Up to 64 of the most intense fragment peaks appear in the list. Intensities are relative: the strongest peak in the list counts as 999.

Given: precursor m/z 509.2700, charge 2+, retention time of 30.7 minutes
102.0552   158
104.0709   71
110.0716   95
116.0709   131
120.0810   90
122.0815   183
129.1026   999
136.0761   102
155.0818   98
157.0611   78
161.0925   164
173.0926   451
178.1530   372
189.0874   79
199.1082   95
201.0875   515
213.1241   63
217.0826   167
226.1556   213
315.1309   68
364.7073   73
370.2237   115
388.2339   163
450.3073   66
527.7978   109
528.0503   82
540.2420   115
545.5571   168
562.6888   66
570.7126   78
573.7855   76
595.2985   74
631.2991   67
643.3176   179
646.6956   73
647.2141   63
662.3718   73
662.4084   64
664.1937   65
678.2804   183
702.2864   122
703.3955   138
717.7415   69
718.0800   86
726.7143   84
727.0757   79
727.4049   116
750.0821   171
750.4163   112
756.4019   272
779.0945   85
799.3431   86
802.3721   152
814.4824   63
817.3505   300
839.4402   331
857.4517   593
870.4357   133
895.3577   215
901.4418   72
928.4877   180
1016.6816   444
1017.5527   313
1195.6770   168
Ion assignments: none
Interpretation: not identified
Measured neutral mass: 1016.525 Da

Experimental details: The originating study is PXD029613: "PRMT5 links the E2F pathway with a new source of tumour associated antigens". Material from Homo sapiens was analysed. Recorded for this sample: strain: HCT116; material: colon cancer cells. The peptides were measured without protease digestion. Tandem mass spectra were obtained on Orbitrap Fusion Lumos.